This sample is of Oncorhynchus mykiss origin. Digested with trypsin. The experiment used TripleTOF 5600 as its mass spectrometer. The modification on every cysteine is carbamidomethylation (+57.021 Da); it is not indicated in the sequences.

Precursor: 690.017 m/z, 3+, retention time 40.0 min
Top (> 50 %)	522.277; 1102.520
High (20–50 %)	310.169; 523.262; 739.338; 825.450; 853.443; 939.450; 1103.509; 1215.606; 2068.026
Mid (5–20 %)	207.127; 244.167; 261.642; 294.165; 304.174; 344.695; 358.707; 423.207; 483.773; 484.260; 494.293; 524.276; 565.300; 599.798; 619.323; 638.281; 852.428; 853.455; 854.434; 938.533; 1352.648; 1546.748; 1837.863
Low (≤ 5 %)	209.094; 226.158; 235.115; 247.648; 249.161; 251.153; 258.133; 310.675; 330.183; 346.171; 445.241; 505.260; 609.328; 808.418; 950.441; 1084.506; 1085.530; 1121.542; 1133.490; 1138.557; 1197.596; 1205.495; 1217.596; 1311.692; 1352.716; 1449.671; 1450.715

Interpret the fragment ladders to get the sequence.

For precursor m/z 690.017 and charge 3+: neutral mass 2067.029 Da.

Reading from the C-terminal end, the y series starts at water plus a proton (19.018):
y? 523.262: +504.244 = a stretch of undetermined residues
y? 638.281: +115.019 = D
y? 739.338: +101.057 = T
y? 852.428: +113.090 = L/I
y? 939.450: +87.022 = S
y? 1102.520: +163.070 = Y
y? 1215.606: +113.086 = L/I
y? 1352.648: +137.042 = H
y? 1546.748: +194.100 = tentatively G + H, or P + P, order unknown
From the final y ion to the full peptide (MH+): 521.29 = a stretch of undetermined residues

The b series goes from the N-terminus, and its starting value is a proton (1.007):
b2 294.165: +293.158 = tentatively H + R, order unknown
b3 423.207: +129.042 = E
b4 522.277: +99.070 = V
b5 619.323: +97.046 = P
b7 853.443: +234.120 = tentatively A + Y, or F + S, or H + P, order unknown

From b 619.323, y 1352.648 and the neutral mass: 97.07 = P

The steps fix [293.158]EVPPHLYSLTD[504.244], where a mass stands for residues that they leave open. Leu and Ile weigh the same, so both are written L.

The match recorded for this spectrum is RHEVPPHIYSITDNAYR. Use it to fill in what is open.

293.158 = RH (calculated 293.160)
504.244 = NAYR (calculated 504.244)
Whole peptide: calculated 2067.029 Da, measured 2067.029.

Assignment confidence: confident
Peak annotations:
- 261.642: b_4(2+)
- 294.165: b_2
- 310.169: b_5(2+)
- 423.207: b_3
- 483.773: b_8(2+)
- 505.260: b_4-NH3
- 522.277: b_4
- 523.262: y_4
- 565.300: b_9(2+)
- 599.798: b_10-H2O(2+)
- 619.323: b_5
- 638.281: y_5
- 739.338: y_6
- 825.450: a_7
- 852.428: y_7
- 853.443: b_7
- 939.450: y_8
- 1084.506: y_9-H2O
- 1102.520: y_9
- 1197.596: y_10-H2O
- 1215.606: y_10
- 1311.692: b_11-H2O
- 1352.648: y_11
- 1546.748: y_13
- 2068.026: p